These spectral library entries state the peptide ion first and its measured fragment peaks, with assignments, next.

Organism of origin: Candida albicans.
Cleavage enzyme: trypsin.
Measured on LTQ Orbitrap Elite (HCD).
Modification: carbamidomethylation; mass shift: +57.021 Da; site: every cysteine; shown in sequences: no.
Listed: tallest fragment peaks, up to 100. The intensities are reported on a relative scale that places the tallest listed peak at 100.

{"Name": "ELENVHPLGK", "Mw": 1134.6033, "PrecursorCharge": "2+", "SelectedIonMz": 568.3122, "peakList": [[101.072,8],[102.056,40,"a1"],[110.072,59,"immonium H"],[115.088,2],[120.082,7],[127.087,5],[129.067,7],[129.103,22,"y1-H2O"],[130.051,3],[130.087,14,"y1-NH3"],[136.077,3],[141.067,6],[147.114,17,"y1"],[155.083,4],[156.078,12],[169.098,3],[170.118,4],[171.077,2],[183.150,13,"int. PL-CO"],[184.073,2],[186.125,13,"y2-H2O"],[187.108,3,"y2-NH3"],[189.088,3],[197.130,49],[199.073,3],[204.136,52,"y2"],[209.141,3,"int. VH-CO"],[211.145,7,"int. PL"],[215.140,100,"a2"],[217.083,6],[220.109,3],[225.125,21,"b2-H2O"],[226.083,7,"int. EN-H2O"],[226.121,5],[229.095,3],[235.120,25,"int. HP"],[237.137,6,"int. VH"],[243.136,20,"b2"],[244.094,12,"int. EN"],[246.182,2],[253.131,18],[268.166,6,"int. PLG"],[283.145,2],[286.178,4],[311.140,3],[317.220,19,"y3"],[326.173,2],[327.206,2],[330.195,8],[333.169,5],[343.163,3,"int. ENV"],[351.180,10,"int. NVH"],[354.168,8,"b3-H2O"],[357.180,3,"int. LEN"],[396.262,9,"y4-H2O"],[405.226,3,"int. HPLG"],[414.217,2],[414.274,90,"y4"],[414.332,2],[418.234,2],[423.190,2],[434.218,4],[438.244,6,"y8-H2O^2+"],[440.217,3],[447.249,3,"y8^2+"],[452.229,4],[462.212,6],[468.211,5,"b4-H2O"],[478.240,3],[480.222,15,"int. ENVH"],[481.232,3],[486.221,3,"b4"],[503.786,3,"y9^2+"],[526.258,2],[533.324,17],[550.798,3],[551.336,16,"y5"],[559.307,5,"precursor-H2O^2+"],[561.318,4],[585.292,5,"b5"],[611.347,2],[650.407,9,"y6"],[659.328,3],[676.345,4],[677.329,3],[687.311,3],[690.359,3],[694.352,3,"a6"],[704.337,9,"b6-H2O"],[722.350,5,"b6"],[747.404,4],[764.445,18,"y7"],[779.372,7],[875.478,6,"y8-H2O"],[876.470,7,"y8-NH3"],[893.490,24,"y8"],[895.482,3],[904.456,3],[905.471,2],[919.471,2]]}
ID confidence: 99%